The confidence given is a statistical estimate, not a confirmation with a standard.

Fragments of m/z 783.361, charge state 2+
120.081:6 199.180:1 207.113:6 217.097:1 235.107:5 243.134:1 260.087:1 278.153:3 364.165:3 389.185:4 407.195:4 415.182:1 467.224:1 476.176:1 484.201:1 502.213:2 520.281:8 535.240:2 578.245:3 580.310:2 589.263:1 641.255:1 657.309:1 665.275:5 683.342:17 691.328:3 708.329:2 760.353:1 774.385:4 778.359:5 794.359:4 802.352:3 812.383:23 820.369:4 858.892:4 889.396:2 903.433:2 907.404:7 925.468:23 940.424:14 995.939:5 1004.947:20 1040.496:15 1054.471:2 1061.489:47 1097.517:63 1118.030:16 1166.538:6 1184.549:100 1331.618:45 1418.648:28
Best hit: FSFSGDIEYLEMK, probability 99%
PTMs: none; Share of listed intensity explained: 69%; Backbone bonds with an ion: 11 of 12; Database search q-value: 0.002; Residues whose order the peaks leave open: M12-K13
Interpreted peaks: Imm-F 120.081; a2 207.113; b2-H2O 217.097; b2 235.107; internal-IE 243.134; internal-SGD 260.087; y2 278.153; b3-H2O 364.165; y3-H2O 389.185; y3 407.195; internal-GDIE 415.182; y4 520.281; internal-EYLE 535.240; b6 641.255; y11-H2O++ 657.309; y5 683.342; y6 812.383; y7 925.468; y8 1040.496; y9 1097.517; y10-H2O 1166.538; y10 1184.549; y11 1331.618; y12 1418.648

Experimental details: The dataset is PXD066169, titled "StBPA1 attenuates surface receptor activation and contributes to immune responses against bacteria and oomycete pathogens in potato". The sample analysed here came from Solanum tuberosum. Sample details: material: recombinant protein (GST-StBPA) in vitro kinase reaction; treatment: MBP-StBAK1 kinase domain. The enzyme used for digestion was trypsin. MS used: Q Exactive.